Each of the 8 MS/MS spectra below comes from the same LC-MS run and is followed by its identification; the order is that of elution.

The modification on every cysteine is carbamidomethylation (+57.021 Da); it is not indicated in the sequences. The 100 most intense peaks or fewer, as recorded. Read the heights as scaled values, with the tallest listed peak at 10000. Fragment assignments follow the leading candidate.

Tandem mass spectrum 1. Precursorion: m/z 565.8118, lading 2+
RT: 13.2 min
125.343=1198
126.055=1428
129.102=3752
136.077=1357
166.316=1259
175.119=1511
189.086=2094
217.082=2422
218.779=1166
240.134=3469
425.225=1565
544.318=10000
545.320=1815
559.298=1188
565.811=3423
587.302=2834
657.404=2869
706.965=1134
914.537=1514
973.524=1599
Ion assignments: 175.119 y1 +R, 544.318 y5, 657.404 y6 +L, 914.537 y8 +EK, 217.082 b2 +SE, 587.302 b5 +EKL, 189.086 a2, 565.811 p++, 545.320 y5 M+1
Candidate sequences:
- SEEKLPGSKR	0.90
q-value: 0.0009
Precursor neutral mass: 1129.609 Da
Stretches of unproven order: S1-E2, E3-K4, P6-K9

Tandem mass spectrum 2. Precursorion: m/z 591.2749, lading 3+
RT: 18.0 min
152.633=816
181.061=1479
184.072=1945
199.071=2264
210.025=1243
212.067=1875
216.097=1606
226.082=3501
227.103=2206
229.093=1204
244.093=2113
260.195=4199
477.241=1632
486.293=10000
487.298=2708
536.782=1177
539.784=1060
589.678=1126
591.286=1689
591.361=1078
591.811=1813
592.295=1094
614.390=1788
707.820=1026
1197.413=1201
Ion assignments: 260.195 y2 +LK, 486.293 y4 +PE, 614.390 y5 +K, 536.782 y9++, 244.093 b2 +EN, 226.082 b2-H2O, 216.097 a2, 227.103 int PE, 229.093 int NN, 487.298 y4 M+1
Candidate sequences:
- ENNNNNDDEVKPELK	0.90
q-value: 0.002
Precursor neutral mass: 1770.803 Da
Stretches of unproven order: E1-N2, D7-V10, P12-E13, L14-K15

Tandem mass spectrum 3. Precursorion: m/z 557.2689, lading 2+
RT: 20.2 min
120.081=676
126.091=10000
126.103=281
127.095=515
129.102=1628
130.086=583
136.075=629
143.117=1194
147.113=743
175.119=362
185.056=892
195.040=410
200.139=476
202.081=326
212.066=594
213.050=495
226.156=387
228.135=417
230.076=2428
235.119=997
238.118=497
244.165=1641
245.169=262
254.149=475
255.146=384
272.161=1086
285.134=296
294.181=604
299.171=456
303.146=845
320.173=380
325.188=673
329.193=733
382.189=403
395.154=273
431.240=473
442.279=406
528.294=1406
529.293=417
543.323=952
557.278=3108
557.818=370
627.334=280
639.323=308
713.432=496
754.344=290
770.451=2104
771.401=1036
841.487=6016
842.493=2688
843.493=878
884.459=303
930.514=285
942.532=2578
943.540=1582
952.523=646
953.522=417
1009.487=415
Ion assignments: 147.113 y1 +K, 294.181 y2 +F, 431.240 y3 +H, 528.294 y4 +P, 884.459 y7 +LNE, 230.076 b2 +DN, 129.102 y1-H2O, 130.086 y1-NH3, 639.323 y5-H2O, 754.344 y6-NH3, 212.066 b2-H2O, 213.050 b2-NH3, 202.081 a2, 120.081 immonium F, 529.293 y4 M+1
Candidate sequences:
- DNLNEPHFK	0.99
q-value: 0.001
Precursor neutral mass: 1112.523 Da
Stretches of unproven order: D1-N2, L3-E5

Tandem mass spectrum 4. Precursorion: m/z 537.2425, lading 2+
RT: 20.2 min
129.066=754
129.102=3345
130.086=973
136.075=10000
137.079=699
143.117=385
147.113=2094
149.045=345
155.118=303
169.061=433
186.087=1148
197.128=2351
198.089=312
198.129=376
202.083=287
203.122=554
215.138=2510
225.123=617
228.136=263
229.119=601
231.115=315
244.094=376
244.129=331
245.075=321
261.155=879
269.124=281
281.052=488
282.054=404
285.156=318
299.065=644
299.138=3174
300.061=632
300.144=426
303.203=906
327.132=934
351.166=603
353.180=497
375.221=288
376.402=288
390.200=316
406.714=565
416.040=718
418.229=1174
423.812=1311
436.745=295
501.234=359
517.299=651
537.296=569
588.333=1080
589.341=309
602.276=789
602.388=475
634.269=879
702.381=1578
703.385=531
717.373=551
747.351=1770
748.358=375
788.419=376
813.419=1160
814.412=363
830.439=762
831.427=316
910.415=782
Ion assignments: 147.113 y1 +K, 261.155 y2 +N, 390.200 y3 +E, 634.269 y5 +DE, 747.351 y6 +L, 910.415 y7 +Y, 327.132 b2 +YY, 129.102 y1-H2O, 130.086 y1-NH3, 244.129 y2-NH3, 501.234 y4-H2O, 299.138 a2, 229.119 int LD, 244.094 int EN, 245.075 int DE, 136.075 immonium Y, 137.079 immonium Y M+1, 300.144 a2 M+1, 748.358 y6 M+1
Candidate sequences:
- YYLDEENK	0.99
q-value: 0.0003
Precursor neutral mass: 1072.470 Da
Stretches of unproven order: D4-E5

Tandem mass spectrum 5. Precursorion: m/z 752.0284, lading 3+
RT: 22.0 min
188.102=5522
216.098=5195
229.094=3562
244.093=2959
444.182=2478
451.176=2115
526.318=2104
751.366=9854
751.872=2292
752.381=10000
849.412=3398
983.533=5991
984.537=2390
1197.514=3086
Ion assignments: 526.318 y4, 983.533 y8, 849.412 y14++, 216.098 b2 +NT, 444.182 b4 +NN, 188.102 a2, 229.094 int NN, 244.093 int NE, 984.537 y8 M+1
Candidate sequences:
- NTNNINEEDNITNLENHKK	0.90
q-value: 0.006
Precursor neutral mass: 2253.063 Da
Stretches of unproven order: N1-T2, N6-I11, T12-E15, N16-K19

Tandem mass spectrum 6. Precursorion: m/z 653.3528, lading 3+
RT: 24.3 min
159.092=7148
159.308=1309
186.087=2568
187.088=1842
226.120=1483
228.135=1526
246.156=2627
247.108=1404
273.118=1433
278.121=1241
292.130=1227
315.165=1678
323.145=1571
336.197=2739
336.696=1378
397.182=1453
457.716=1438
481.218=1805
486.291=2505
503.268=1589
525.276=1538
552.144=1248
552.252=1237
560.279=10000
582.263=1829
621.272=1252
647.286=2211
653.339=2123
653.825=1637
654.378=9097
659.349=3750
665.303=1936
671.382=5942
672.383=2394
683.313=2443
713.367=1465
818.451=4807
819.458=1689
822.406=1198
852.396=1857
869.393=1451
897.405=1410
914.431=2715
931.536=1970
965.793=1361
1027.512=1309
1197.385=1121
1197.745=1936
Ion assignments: 671.382 y6, 336.197 y6++, 818.451 y7 +F, 931.536 y8 +I, 315.165 b3 +NSI, 914.431 b8, 457.716 b8++, 1027.512 b9 +L, 897.405 b8-NH3, 397.182 int PANN, 525.276 int PANNK, 336.696 y6++ M+1, 672.383 y6 M+1, 819.458 y7 M+1
Candidate sequences:
- NSIKNNENLIFPANNKK	0.90
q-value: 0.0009
Precursor neutral mass: 1957.037 Da
Stretches of unproven order: N1-I3, K4-N8, P12-K17

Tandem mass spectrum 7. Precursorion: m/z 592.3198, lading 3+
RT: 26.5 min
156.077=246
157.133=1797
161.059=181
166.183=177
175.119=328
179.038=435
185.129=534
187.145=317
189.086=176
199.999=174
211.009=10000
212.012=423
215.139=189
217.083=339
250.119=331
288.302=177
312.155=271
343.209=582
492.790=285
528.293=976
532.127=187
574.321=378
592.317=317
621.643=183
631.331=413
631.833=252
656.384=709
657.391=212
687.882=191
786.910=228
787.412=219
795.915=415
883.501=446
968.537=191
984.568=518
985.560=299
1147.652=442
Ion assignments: 175.119 y1 +R, 343.209 y3 +PA, 528.293 y5 +GQ, 656.384 y6 +K, 883.501 y8 +NI, 984.568 y9 +T, 492.790 y9++, 574.321 y10++ +Y, 631.331 y11++ +N, 687.882 y12++ +L, 795.915 y14++ +DT, 185.129 b2 +AL, 786.910 y14-H2O++, 157.133 a2, 592.317 p+++, 631.833 y11++ M+1, 657.391 y6 M+1, 787.412 y14-H2O++ M+1
Candidate sequences:
- ALDTLNYTNIKGQPAR	0.99
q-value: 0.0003
Precursor neutral mass: 1773.938 Da
Stretches of unproven order: A1-L2, D3-T4, N9-I10, G12-Q13, P14-A15

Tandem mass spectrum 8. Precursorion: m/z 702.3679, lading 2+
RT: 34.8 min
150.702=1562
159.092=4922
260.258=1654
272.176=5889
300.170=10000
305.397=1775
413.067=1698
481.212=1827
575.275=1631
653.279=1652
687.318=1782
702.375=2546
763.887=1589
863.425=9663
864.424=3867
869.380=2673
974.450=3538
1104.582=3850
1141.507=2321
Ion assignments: 653.279 y5, 863.425 y7 +PL, 1104.582 y9 +IQ, 300.170 b2 +IW, 974.450 y8-NH3, 272.176 a2, 159.092 immonium W, 864.424 y7 M+1
Candidate sequences:
- IWIQPLDNYNK	0.90
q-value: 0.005
Precursor neutral mass: 1402.721 Da
Stretches of unproven order: I1-W2, I3-Q4, P5-L6, D7-K11

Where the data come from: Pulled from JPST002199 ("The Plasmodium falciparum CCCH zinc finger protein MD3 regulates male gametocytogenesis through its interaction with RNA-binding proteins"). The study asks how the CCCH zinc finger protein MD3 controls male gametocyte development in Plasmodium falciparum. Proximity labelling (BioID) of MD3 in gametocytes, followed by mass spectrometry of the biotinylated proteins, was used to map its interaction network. Sample conditions: organism: Plasmodium falciparum. The digestion used trypsin. Ion dissociation was performed by HCD.